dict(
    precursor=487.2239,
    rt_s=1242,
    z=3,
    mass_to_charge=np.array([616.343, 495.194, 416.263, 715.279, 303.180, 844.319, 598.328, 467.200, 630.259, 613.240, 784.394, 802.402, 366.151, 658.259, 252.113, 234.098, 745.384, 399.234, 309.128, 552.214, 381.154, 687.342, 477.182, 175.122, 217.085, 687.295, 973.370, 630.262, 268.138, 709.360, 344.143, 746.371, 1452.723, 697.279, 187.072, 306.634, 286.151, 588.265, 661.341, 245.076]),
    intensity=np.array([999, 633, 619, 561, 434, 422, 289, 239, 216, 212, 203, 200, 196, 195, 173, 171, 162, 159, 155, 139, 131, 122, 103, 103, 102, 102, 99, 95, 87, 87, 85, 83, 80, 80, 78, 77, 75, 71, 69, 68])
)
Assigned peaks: {"175.122": "y1", "303.180": "y2", "416.263": "y3", "616.343": "y5", "745.384": "y6", "802.402": "y7", "252.113": "b3", "309.128": "b4", "366.151": "b5", "495.194": "b6", "658.259": "b7", "715.279": "b8", "844.319": "b9", "973.370": "b10", "286.151": "y2-NH3", "399.234": "y3-NH3", "598.328": "y5-H2O", "784.394": "y7-H2O", "234.098": "b3-H2O", "477.182": "b6-H2O", "697.279": "b8-H2O", "467.200": "a6", "630.262": "a7", "187.072": "int GE", "381.154": "int HGGE"}
Assignment: GGHGGEYGEEALQR (very strong)
Chemical formula: C60H90N20O23
Theoretical neutral mass: 1458.6488 Da
Precursor mass error: +0.8 ppm
Cleavages seen: 11 of 13
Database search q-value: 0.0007
Precursor neutral mass: 1458.650 Da
Peptide ends: one end was not made by the enzyme

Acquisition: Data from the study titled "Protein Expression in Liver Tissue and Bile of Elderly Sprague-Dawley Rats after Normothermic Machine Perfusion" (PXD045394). The sample comes from Rattus norvegicus. Recorded for this sample: strain: Sprague-Dawley; material: liver tissue. Digestion protease: trypsin. Which instrument? impact II.